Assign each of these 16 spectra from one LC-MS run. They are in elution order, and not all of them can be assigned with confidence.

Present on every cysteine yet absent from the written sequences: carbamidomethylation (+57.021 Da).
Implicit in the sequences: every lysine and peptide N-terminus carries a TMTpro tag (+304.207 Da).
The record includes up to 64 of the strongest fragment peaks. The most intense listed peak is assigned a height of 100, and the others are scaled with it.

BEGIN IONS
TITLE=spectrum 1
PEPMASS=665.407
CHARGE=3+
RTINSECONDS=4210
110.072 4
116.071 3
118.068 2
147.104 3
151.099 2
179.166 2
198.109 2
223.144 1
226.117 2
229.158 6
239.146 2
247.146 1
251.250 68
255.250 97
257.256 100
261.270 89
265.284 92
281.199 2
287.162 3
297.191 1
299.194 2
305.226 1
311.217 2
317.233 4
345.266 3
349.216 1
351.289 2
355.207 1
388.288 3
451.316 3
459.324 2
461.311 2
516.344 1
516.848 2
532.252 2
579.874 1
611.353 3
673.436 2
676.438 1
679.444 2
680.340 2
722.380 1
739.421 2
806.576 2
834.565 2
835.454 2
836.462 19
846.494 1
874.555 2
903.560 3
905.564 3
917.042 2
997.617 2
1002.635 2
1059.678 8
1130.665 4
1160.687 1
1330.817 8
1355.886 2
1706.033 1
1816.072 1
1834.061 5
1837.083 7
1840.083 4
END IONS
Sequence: PKPQVPQCK (confidence 0.85); else other (confidence 0.15)
Calculated mass: 1993.1964 Da
Ion assignments: 451.316 -> y1 | 579.874 -> b5 2+ | 611.353 -> y2 | 722.380 -> y3-NH3 | 739.421 -> y3 | 806.576 -> a2 | 834.565 -> b2 | 836.462 -> y4 | 1059.678 -> b4

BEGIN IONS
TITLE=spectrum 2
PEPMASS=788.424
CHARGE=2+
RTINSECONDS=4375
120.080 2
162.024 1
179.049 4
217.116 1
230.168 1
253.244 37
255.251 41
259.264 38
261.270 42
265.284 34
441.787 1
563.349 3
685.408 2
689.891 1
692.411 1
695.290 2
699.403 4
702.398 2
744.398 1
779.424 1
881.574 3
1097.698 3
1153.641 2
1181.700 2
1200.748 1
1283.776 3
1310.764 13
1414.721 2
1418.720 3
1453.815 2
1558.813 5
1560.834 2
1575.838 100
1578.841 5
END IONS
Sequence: KGSPFGQSC (confidence 0.60); else other (confidence 0.40)
Ion assignments: 120.080 -> imm F | 179.049 -> y1 | 563.349 -> b5 2+ | 695.290 -> y6 | 699.403 -> b8 2+ | 779.424 -> prec-H2O 2+ | 881.574 -> b3 | 1310.764 -> b7 | 1575.838 -> prec

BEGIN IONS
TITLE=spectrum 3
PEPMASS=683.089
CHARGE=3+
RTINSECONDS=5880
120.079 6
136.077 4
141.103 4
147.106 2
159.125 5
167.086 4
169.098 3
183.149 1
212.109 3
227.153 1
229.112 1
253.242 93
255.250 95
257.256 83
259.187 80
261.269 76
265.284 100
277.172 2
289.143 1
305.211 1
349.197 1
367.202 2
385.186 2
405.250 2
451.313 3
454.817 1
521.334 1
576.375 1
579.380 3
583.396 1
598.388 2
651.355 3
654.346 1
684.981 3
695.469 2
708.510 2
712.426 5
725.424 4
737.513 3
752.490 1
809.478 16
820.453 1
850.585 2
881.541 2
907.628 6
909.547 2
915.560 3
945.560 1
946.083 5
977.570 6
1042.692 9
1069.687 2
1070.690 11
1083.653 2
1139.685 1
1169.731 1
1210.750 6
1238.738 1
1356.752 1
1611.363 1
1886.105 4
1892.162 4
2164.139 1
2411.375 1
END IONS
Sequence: KIGYPAPNFK (confidence 0.90)
Calculated mass: 2046.2448 Da
Peptide ends: one end was not made by the enzyme
Ion assignments: 120.079 -> imm F | 136.077 -> imm Y | 305.211 -> tag ion | 405.250 -> y4 2+ | 451.313 -> y1 | 598.388 -> y2 | 712.426 -> y3 | 737.513 -> b1 | 809.478 -> y4 | 850.585 -> b2 | 907.628 -> b3 | 977.570 -> y6 | 1042.692 -> a4 | 1070.690 -> b4

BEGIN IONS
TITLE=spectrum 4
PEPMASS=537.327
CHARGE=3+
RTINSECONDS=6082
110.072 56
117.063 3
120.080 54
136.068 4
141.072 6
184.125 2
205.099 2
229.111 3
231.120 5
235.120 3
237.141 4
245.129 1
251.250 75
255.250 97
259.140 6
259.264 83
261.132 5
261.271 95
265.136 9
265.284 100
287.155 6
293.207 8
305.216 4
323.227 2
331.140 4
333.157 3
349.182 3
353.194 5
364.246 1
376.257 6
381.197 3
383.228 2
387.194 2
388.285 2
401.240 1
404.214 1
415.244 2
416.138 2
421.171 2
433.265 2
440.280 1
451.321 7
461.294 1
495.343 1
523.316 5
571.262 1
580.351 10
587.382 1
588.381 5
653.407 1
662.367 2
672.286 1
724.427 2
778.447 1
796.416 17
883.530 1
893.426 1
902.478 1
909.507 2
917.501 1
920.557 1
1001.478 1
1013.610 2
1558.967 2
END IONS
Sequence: AFGTDILHK (confidence 0.65); else other (confidence 0.35)
Ion assignments: 110.072 -> imm H | 120.080 -> imm F | 305.216 -> tag ion | 376.257 -> b1 | 421.171 -> internal FGTD | 451.321 -> y1 | 523.316 -> b2 | 580.351 -> b3 | 588.381 -> y2 | 796.416 -> b5 | 909.507 -> b6 | 1013.610 -> y6-NH3

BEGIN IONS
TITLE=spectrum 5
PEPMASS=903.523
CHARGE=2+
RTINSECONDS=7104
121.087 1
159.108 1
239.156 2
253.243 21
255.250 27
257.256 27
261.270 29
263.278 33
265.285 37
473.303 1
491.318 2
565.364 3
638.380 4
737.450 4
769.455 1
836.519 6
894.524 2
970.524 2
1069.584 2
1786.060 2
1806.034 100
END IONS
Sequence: SVFVVGSGGFGGK (confidence 0.90)
Calculated mass: 1805.0333 Da
Peptide ends: one end was not made by the enzyme
Ion assignments: 473.303 -> b2-H2O | 491.318 -> b2 | 565.364 -> y3 | 638.380 -> b3 | 737.450 -> b4 | 769.455 -> y5 | 836.519 -> b5 | 894.524 -> prec-H2O 2+ | 970.524 -> y8 | 1069.584 -> y9 | 1806.034 -> prec

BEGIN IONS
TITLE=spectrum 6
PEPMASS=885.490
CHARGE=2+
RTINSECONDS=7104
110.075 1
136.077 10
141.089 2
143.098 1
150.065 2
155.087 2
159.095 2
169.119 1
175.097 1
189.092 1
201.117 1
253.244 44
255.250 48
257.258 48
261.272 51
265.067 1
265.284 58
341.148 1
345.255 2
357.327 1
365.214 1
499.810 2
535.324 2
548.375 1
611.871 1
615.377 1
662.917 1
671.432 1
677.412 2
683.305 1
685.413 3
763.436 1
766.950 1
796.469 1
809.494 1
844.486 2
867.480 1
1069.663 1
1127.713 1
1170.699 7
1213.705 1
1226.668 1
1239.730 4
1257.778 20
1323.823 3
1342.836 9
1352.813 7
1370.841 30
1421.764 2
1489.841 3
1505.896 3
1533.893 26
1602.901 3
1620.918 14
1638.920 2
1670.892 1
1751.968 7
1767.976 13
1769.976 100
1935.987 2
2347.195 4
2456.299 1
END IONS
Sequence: KNFATSLYSM (confidence 0.99)
Calculated mass: 1768.9679 Da
Peptide ends: one end was not made by the enzyme
Ion assignments: 136.077 -> imm Y | 677.412 -> b7-NH3 2+ | 683.305 -> y6-H2O | 1069.663 -> b4 | 1170.699 -> b5 | 1239.730 -> b6-H2O | 1342.836 -> a7 | 1352.813 -> b7-H2O | 1370.841 -> b7 | 1505.896 -> a8 | 1533.893 -> b8 | 1602.901 -> b9-H2O | 1620.918 -> b9 | 1769.976 -> prec

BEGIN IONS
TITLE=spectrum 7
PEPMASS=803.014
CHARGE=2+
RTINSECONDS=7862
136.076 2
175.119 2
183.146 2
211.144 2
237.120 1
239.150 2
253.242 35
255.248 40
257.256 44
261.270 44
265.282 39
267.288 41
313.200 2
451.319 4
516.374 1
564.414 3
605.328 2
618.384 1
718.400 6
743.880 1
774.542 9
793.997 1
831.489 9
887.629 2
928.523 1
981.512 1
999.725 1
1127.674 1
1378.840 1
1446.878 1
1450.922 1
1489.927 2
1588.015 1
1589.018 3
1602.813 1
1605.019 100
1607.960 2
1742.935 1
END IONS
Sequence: NGELLPILK (confidence 0.35); else CPRILPLK (confidence 0.30); else other (confidence 0.35)
Ion assignments (first sequence): 451.319 -> y1 | 564.414 -> y2 | 605.328 -> b3 | 718.400 -> b4 | 774.542 -> y4 | 793.997 -> prec-H2O 2+ | 831.489 -> b5 | 887.629 -> y5 | 1605.019 -> prec

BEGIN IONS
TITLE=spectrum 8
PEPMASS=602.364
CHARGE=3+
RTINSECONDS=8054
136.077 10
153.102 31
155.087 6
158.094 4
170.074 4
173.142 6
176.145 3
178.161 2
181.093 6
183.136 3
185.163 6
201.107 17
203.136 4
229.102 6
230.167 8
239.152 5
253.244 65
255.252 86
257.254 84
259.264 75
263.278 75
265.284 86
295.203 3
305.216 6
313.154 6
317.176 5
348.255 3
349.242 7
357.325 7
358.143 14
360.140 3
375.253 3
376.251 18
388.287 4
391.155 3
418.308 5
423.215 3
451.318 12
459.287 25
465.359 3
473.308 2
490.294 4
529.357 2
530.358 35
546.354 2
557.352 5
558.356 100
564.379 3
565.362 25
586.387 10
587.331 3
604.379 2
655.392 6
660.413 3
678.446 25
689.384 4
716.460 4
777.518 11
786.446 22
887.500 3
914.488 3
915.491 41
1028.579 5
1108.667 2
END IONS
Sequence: PGVPMEIVLNK (confidence 0.99)
Calculated mass: 1804.0778 Da
Ion assignments: 305.216 -> tag ion | 358.143 -> internal PME | 451.318 -> y1 | 459.287 -> b2 | 530.358 -> a3 | 558.356 -> b3 | 565.362 -> y2 | 678.446 -> y3 | 777.518 -> y4 | 786.446 -> b5 | 887.500 -> a6 | 915.491 -> b6 | 1028.579 -> b7

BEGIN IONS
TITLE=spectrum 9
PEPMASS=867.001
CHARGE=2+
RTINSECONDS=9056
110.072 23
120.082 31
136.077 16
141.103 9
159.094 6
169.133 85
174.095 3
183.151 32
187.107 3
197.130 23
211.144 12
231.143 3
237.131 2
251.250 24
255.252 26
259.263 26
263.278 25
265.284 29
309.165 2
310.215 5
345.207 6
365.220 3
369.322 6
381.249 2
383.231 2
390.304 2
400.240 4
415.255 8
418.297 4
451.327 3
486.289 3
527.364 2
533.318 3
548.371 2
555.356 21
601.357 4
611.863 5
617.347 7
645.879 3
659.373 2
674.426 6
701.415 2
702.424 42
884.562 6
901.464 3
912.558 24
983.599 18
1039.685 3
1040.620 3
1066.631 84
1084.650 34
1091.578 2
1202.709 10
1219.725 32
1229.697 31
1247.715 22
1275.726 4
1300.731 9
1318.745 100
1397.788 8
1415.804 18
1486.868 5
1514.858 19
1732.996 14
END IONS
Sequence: IHFPLATYAPVIS (confidence 0.99)
Calculated mass: 1731.9884 Da
Peptide ends: one end was not made by the enzyme
Ion assignments: 110.072 -> imm H | 120.082 -> imm F | 136.077 -> imm Y | 169.133 -> internal PV-CO | 197.130 -> internal PV | 211.144 -> internal PL | 381.249 -> internal APVI | 383.231 -> internal PLAT | 390.304 -> a1 | 415.255 -> y4 | 418.297 -> b1 | 486.289 -> y5 | 527.364 -> a2 | 555.356 -> b2 | 674.426 -> a3 | 702.424 -> b3 | 884.562 -> a5 | 912.558 -> b5 | 983.599 -> b6 | 1066.631 -> b7-H2O | 1084.650 -> b7 | 1229.697 -> b8-H2O | 1247.715 -> b8 | 1300.731 -> b9-H2O | 1318.745 -> b9 | 1397.788 -> b10-H2O | 1415.804 -> b10 | 1486.868 -> a11 | 1514.858 -> b11 | 1732.996 -> prec

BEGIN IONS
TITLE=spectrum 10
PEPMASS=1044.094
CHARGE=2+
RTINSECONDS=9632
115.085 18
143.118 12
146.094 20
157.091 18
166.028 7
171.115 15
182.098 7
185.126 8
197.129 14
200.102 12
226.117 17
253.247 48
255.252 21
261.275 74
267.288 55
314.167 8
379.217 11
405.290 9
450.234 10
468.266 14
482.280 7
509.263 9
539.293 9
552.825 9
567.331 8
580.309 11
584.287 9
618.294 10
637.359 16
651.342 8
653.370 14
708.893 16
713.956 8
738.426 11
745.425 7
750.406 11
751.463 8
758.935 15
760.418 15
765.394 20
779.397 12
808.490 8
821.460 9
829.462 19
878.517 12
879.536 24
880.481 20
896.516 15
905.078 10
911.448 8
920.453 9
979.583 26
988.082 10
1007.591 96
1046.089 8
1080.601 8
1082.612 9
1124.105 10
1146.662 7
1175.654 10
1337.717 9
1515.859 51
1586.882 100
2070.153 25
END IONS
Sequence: VSFLGAQPSPQVAAVAQL (confidence 0.85); else other (confidence 0.15)
Calculated mass: 2086.1747 Da
Protein: COMM domain-containing protein 5 (Commd5, G3IN17)
Peptide ends: one end was not made by the enzyme
Ion assignments: 314.167 -> y3-NH3 | 580.309 -> internal PSPQVA | 751.463 -> b4 | 808.490 -> b5 | 879.536 -> b6 | 896.516 -> y9 | 979.583 -> a7 | 1007.591 -> b7 | 1080.601 -> y11 | 1515.859 -> b12 | 1586.882 -> b13

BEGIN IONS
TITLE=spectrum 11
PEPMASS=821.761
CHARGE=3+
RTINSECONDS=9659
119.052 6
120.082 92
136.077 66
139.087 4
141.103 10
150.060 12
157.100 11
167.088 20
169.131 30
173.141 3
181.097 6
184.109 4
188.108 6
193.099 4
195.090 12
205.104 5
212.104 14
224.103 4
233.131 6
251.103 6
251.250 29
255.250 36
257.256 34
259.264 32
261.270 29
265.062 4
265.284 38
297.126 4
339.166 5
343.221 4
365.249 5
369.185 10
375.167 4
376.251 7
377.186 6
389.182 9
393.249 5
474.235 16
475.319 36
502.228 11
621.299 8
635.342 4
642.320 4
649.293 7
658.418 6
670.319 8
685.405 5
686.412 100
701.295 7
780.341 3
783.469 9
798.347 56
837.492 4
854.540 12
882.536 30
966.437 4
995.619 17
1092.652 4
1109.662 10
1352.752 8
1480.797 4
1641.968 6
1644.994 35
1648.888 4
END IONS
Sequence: AVPNPVINPYQPAPPSGYFM (confidence 0.99)
Calculated mass: 2462.2629 Da
Peptide ends: one end was not made by the enzyme
Ion assignments: 120.082 -> imm F | 136.077 -> imm Y | 150.060 -> y1 | 184.109 -> internal PN-CO | 212.104 -> internal PN | 297.126 -> y2 | 339.166 -> internal PPSG | 375.167 -> internal NPY | 376.251 -> b1 | 389.182 -> internal PYQ | 475.319 -> b2 | 502.228 -> internal PPSGY | 649.293 -> internal PPSGYF | 658.418 -> a4 | 686.412 -> b4 | 701.295 -> y6 | 780.341 -> y7-H2O | 783.469 -> b5 | 798.347 -> y7 | 854.540 -> a6 | 882.536 -> b6 | 966.437 -> y9 | 995.619 -> b7 | 1109.662 -> b8 | 1352.752 -> b10-NH3 | 1480.797 -> b11-NH3 | 1648.888 -> b13-NH3

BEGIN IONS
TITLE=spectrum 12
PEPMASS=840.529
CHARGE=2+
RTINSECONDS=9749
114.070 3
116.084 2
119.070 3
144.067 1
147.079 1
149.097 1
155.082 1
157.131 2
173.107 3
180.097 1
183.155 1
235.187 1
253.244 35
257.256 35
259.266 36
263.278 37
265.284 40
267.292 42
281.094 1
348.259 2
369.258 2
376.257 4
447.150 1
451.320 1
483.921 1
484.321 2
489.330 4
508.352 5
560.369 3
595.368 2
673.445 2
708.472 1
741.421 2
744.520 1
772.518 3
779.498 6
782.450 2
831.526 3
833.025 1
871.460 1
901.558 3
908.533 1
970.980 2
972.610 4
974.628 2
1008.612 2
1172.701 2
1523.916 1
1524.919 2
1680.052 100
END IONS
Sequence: ALAIVEALSGK (confidence 0.90)
Calculated mass: 1679.0479 Da
Protein: protein deglycase (Park7, G3IEU2)
Peptide ends: one end was not made by the enzyme
Ion assignments: 348.259 -> a1 | 376.257 -> b1 | 451.320 -> y1 | 489.330 -> b2 | 560.369 -> b3 | 595.368 -> y3 | 673.445 -> b4 | 744.520 -> a5 | 772.518 -> b5 | 779.498 -> y5 | 831.526 -> prec-H2O 2+ | 901.558 -> b6 | 908.533 -> y6 | 972.610 -> b7 | 1172.701 -> b9 | 1680.052 -> prec

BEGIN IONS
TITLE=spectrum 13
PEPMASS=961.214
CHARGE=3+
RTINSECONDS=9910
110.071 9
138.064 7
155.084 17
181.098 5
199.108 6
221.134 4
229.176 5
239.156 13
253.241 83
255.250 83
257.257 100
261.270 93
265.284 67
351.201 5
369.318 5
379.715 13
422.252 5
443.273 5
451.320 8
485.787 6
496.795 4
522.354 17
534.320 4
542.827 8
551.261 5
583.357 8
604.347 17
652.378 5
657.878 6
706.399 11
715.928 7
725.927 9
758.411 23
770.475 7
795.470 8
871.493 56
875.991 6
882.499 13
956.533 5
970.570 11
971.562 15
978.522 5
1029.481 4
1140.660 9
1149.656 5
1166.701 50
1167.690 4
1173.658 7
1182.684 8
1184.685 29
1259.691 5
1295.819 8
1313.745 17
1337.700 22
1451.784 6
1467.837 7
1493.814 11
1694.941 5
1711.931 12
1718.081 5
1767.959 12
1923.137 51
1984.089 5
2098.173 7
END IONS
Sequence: ANNPGIVLTFVLPTEQSCLAK via the M+1 peak (confidence 0.99)
Calculated mass: 2879.6076 Da
Ion assignments: 451.320 -> y1 | 522.354 -> y2 | 604.347 -> b3 | 758.411 -> b5 | 795.470 -> y4 | 871.493 -> b6 | 882.499 -> y5 | 970.570 -> b7 | 1166.701 -> b9-H2O | 1184.685 -> b9 | 1313.745 -> b10-H2O | 1337.700 -> y9

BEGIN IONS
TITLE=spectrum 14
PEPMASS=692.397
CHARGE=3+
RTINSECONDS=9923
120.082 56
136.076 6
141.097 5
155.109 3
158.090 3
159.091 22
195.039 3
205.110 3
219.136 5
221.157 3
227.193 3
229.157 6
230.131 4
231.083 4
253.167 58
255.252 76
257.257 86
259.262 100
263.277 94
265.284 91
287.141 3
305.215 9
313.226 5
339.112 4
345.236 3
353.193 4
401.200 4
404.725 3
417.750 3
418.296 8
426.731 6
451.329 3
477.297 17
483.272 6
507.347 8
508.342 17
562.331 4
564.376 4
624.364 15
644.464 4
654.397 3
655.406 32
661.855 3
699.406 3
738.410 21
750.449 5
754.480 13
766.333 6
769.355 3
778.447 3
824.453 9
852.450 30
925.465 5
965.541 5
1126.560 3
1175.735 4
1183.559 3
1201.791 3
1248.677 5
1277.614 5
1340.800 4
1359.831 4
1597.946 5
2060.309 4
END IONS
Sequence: TAFNNLENLVFGK (confidence 0.99)
Calculated mass: 2074.1708 Da
Protein: Dolichyl-diphosphooligosaccharide--protein glycosyltransferase subunit KCP2 (Krtcap2, G3HC53)
Peptide ends: one end was not made by the enzyme
Ion assignments: 120.082 -> imm F | 305.215 -> tag ion | 477.297 -> b2 | 508.342 -> y2 | 624.364 -> b3 | 655.406 -> y3 | 738.410 -> b4 | 754.480 -> y4 | 824.453 -> a5 | 852.450 -> b5 | 965.541 -> b6

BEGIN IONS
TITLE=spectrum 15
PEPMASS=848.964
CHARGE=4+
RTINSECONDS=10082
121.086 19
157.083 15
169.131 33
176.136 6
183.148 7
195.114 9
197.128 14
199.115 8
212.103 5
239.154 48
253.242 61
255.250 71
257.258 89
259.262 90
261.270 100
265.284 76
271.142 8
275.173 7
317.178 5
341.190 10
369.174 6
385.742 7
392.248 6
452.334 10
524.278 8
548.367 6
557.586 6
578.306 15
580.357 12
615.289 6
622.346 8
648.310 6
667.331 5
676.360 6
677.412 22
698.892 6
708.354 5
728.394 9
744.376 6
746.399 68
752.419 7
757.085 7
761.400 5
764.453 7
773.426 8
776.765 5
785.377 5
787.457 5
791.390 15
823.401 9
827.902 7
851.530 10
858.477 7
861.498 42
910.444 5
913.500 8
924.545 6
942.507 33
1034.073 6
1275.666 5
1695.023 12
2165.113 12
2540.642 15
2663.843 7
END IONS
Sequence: SGEPAPVLSSPPPTDLSTFLSFPSPEK (confidence 0.90)
Calculated mass: 3391.8048 Da
Peptide ends: one end was not made by the enzyme
Ion assignments: 392.248 -> b1 | 578.306 -> b3 | 580.357 -> y2 | 677.412 -> y3 | 728.394 -> b5-H2O | 746.399 -> b5 | 764.453 -> y4 | 861.498 -> y5 | 942.507 -> b7 | 1275.666 -> y21 2+

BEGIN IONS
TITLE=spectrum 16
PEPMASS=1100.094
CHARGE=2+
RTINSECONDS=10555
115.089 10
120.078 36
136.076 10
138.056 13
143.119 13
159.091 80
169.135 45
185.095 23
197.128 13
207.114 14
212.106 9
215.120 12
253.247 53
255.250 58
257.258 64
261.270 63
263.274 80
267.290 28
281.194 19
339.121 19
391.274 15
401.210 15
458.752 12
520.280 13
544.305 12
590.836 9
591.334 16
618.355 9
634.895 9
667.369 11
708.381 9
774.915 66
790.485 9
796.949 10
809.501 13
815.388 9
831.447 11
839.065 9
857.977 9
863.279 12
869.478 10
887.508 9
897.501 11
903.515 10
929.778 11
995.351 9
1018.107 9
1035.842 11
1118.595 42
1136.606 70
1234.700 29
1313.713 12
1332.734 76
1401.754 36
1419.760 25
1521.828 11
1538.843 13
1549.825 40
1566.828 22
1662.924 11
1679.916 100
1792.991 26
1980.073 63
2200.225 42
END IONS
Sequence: LASLTDGSSPVSFLIWTT (confidence 0.80); else other (confidence 0.20)
Ion assignments: 120.078 -> imm F | 159.091 -> imm W | 520.280 -> y4 | 790.485 -> b5 | 887.508 -> b6-H2O | 1118.595 -> b9-H2O | 1136.606 -> b9 | 1332.734 -> b11 | 1401.754 -> b12-H2O | 1419.760 -> b12 | 1538.843 -> a13 | 1566.828 -> b13 | 1679.916 -> b14 | 1792.991 -> b15

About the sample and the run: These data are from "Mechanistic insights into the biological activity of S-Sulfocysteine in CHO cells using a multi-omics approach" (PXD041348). Sample species: Cricetulus griseus. The sample: run type: fraction series; strain: CHO-K1 GS; material: cells; extract: tryptic peptides, high pH reversed-phase fraction; fraction: fraction 4. Enzyme: trypsin. Analysis was carried out on timsTOF Pro.